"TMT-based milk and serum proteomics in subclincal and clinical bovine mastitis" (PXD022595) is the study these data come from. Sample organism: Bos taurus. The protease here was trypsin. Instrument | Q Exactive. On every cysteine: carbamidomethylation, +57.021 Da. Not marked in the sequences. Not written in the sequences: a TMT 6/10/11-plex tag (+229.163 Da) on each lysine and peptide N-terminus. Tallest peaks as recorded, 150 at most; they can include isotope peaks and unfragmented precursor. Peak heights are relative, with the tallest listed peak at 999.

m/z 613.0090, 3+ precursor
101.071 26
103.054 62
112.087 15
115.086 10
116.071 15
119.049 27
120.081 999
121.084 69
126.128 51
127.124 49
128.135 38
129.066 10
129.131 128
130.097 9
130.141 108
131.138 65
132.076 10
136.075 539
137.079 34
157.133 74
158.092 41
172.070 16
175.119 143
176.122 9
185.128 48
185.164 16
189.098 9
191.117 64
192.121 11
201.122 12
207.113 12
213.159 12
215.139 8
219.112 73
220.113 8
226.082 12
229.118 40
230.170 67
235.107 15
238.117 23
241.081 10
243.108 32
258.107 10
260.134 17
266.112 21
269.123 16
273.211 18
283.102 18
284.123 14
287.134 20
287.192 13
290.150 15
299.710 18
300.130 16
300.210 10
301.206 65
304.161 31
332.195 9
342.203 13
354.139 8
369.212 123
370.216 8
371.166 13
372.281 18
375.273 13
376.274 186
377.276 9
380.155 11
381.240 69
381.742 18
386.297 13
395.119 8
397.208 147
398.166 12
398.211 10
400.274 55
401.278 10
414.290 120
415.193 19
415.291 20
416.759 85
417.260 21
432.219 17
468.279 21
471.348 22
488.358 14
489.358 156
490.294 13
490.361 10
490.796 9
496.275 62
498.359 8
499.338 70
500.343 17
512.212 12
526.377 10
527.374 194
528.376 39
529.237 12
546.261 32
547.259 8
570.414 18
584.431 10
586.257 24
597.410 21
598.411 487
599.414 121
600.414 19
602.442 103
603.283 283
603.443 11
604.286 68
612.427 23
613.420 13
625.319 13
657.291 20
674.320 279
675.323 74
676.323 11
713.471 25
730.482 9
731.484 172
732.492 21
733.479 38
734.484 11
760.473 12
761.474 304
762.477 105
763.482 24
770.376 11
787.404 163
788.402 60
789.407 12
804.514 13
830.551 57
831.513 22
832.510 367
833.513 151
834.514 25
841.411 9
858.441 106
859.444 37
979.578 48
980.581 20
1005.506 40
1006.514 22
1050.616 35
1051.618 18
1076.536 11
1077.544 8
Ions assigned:
| m/z | ion |
|---|---|
| 175.12 | y(1) |
| 304.16 | y(2) |
| 432.22 | y(3) |
| 546.26 | y(4) |
| 603.28 | y(5) |
| 674.32 | y(6) |
| 787.40 | y(7) |
| 858.44 | y(8) |
| 1005.51 | y(9) |
| 1076.54 | y(10) |
| 301.21 | b(1) |
| 414.29 | b(2) |
| 527.37 | b(3) |
| 598.41 | b(4) |
| 761.47 | b(5) |
| 832.51 | b(6) |
| 979.58 | b(7) |
| 1050.62 | b(8) |
| 158.09 | y(1)-NH3 |
| 287.13 | y(2)-NH3 |
| 415.19 | y(3)-NH3 |
| 529.24 | y(4)-NH3 |
| 586.26 | y(5)-NH3 |
| 657.29 | y(6)-NH3 |
| 770.38 | y(7)-NH3 |
| 841.41 | y(8)-NH3 |
| 273.21 | a(1) |
| 386.30 | a(2) |
| 570.41 | a(4) |
| 733.48 | a(5) |
| 804.51 | a(6) |
| 129.07 | internal AG |
| 157.13 | internal LA-CO |
| 172.07 | internal GN |
| 185.13 | internal LA |
| 191.12 | internal AF-CO |
| 207.11 | internal AY-CO |
| 219.11 | internal AF |
| 235.11 | internal AY |
| 243.11 | internal NQ |
| 258.11 | internal QE |
| 290.15 | internal AFA |
| 300.13 | internal GNQ |
| 332.20 | internal FAL |
| 371.17 | internal AGNQ |
| 101.07 | imm(Q) |
| 112.09 | imm(R-NH3) |
| 120.08 | imm(F) |
| 136.08 | imm(Y) |
| 230.17 | tag ion |
| 126.13 | tag reporter |
| 127.12 | tag reporter |
| 128.14 | tag reporter |
| 129.13 | tag reporter |
| 130.14 | tag reporter |
| 131.14 | tag reporter |
| 121.08 | imm(F) 13C |
| 137.08 | imm(Y) 13C |
| 176.12 | y(1) 13C |
| 192.12 | internal AF-CO 13C |
| 220.11 | internal AF 13C |
| 415.29 | b(2) 13C |
| 528.38 | b(3) 13C |
| 547.26 | y(4) 13C |
| 599.41 | b(4) 13C |
| 600.41 | b(4) 13C2 |
| 604.29 | y(5) 13C |
| 675.32 | y(6) 13C |
| 676.32 | y(6) 13C2 |
| 734.48 | a(5) 13C |
| 762.48 | b(5) 13C |
| 763.48 | b(5) 13C2 |
| 788.40 | y(7) 13C |
| 789.41 | y(7) 13C2 |
| 833.51 | b(6) 13C |
| 834.51 | b(6) 13C2 |
| 859.44 | y(8) 13C |
| 980.58 | b(7) 13C |
| 1006.51 | y(9) 13C |
| 1051.62 | b(8) 13C |
| 1077.54 | y(10) 13C |
Plausible peptides:
1. ALLAYAFALAGNQER, probability 0.99
PTMs: only the fixed ones
Elemental formula: C81[13C]4H134N21[15N]O23
Theoretical neutral mass: 1836.0097 Da
Error: -2.4 ppm
Matched intensity: 75%
Source protein: Alpha-2-macroglobulin (A2M, Q7SIH1)
Position in protein: 1185-1199
Observed mass: 1836.005 Da